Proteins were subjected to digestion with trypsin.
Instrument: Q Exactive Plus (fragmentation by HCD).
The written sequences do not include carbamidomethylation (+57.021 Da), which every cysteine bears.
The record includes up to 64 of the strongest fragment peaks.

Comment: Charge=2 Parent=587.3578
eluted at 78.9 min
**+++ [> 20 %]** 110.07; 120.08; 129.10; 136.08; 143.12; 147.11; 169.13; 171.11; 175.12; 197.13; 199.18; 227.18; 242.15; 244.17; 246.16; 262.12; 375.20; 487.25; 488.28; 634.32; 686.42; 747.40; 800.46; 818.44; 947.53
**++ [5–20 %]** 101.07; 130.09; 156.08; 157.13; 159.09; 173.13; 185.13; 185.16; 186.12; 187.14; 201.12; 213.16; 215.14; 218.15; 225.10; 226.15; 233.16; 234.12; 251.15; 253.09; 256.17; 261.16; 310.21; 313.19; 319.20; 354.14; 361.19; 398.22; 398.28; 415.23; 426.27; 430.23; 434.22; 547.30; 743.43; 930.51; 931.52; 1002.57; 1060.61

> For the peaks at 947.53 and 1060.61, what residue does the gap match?
The two peaks differ by 113.08; this matches leucine or isoleucine (L/I), residue mass 113.08.

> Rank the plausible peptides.
* ILFNVVLEAR 90%

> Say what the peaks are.
immonium F = 120.08 | y1 = 175.12 | a2 = 199.18 | b2 = 227.18 | y2 = 246.16 | int. NVV = 313.19 | int. FNV = 361.19 | y3 = 375.20 | b4 = 488.28 | b6 = 686.42 | y7 = 800.46 | y8-NH3 = 930.51 | y8 = 947.53 | y9 = 1060.61
Likely co-fragmented peptide: GLALALFGGEPK/2 at m/z 586.84, with y1 = 147.11 | b2 = 171.11 | b3 = 242.15 | y2 = 244.17 | b5 = 426.27 | y4 = 430.23 | y5 = 487.25 | y6 = 634.32 | y7 = 747.40 | y8 = 818.44 | y9 = 931.52